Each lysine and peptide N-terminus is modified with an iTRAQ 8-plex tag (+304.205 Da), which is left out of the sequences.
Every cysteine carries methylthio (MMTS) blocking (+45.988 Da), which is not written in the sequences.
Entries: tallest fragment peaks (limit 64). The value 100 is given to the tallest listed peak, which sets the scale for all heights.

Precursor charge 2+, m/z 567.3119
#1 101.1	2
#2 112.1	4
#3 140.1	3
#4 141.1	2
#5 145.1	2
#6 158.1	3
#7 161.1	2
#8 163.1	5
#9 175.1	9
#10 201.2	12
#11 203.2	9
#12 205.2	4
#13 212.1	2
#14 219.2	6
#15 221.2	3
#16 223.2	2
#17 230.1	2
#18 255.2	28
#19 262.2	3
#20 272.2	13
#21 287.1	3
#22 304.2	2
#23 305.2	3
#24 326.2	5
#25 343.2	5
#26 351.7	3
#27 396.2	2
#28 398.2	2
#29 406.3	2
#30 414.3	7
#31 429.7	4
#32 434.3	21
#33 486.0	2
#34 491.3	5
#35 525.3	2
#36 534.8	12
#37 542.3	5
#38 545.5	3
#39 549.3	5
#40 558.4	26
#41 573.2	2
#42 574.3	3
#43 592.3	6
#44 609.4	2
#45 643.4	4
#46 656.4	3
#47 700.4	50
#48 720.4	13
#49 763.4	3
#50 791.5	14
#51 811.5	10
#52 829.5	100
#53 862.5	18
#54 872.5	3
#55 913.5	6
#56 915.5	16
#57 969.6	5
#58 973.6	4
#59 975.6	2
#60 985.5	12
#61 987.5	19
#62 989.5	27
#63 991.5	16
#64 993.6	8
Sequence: EGTQAAPR - 99%
Modified residues: only the fixed ones | Mass error: -4.5 ppm | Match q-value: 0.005 | Residues the ladder does not order: none
Assigned peaks: 175.1 y1, 272.2 y2, 343.2 y3, 414.3 y4, 542.3 y5, 643.4 y6, 700.4 y7, 434.3 b1, 491.3 b2, 592.3 b3, 720.4 b4, 791.5 b5, 862.5 b6, 158.1 y1-NH3, 255.2 y2-NH3, 326.2 y3-NH3, 525.3 y5-NH3, 574.3 b3-H2O, 406.3 a1, 763.4 a5, 558.4 p-H2O²⁺

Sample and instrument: Organism(s): Vitis vinifera. Nuclei isolated; sequential NaCl, H2SO4 and SDS nuclear protein extraction; trypsin digestion; iTRAQ 8-plex labelling; SCX fractionation into 8 master fractions; nano-LC C18 on LTQ-Orbitrap Velos with CID and HCD data-dependent acquisition. The sample: strain: 41B embryogenic cell line; material: nuclei of embryogenic suspension cells; medium: half-strength MS medium with glycerol, maltose and naphthoxyacetic acid; extract: NaCl fraction (nucleosolic proteins); itraq mix: wild type (4 channels) and VvMSA-RNAi (4 channels). Proteolysis was carried out with trypsin. MS/MS acquired on LTQ Orbitrap Velos. Fragment m/z values are accurate only to about 0.5.